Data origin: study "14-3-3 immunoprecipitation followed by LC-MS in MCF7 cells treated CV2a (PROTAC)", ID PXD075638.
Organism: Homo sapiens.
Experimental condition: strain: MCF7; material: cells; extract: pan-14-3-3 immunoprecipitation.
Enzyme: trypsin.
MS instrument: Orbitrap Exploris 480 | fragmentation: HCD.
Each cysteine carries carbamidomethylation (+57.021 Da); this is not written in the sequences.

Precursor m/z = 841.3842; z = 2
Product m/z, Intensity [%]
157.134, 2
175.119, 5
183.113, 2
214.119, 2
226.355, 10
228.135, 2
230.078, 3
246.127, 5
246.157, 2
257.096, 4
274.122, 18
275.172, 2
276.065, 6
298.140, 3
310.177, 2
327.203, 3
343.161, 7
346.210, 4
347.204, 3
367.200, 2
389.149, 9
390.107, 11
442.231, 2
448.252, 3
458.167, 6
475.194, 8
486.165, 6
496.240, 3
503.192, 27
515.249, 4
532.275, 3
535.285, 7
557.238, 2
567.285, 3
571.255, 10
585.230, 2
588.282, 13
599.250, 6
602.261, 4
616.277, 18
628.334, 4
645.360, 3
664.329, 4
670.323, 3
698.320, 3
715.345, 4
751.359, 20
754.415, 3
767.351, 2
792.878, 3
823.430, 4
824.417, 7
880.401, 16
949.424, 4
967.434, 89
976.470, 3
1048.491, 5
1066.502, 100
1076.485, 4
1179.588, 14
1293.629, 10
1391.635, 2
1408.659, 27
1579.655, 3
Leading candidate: LCDNIVSESESTTAR
Confidence: 90%
Lower-ranked matches: none
Mods: only the fixed ones
Precursor error: -5.1 ppm
Matched intensity: 81%
Organism: Homo sapiens
Residues the ladder does not order: L1-C2
Peak annotations:
175.119,y1
228.135,int NI
230.078,int DN
246.127,a2
246.157,y2
274.122,b2
276.065,int CD
327.203,int NIV
343.161,int DNI
347.204,y3
389.149,b3
390.107,int CDN
442.231,int DNIV
448.252,y4
475.194,a4
486.165,b4-NH3
503.192,b4
535.285,y5
588.282,a5
599.250,b5-NH3
616.277,b5
664.329,y6
698.320,b6-NH3
715.345,b6
751.359,y7
880.401,y8
949.424,y9-H2O
967.434,y9
1048.491,y10-H2O
1066.502,y10
1179.588,y11
1293.629,y12
1391.635,y13-NH3
1408.659,y13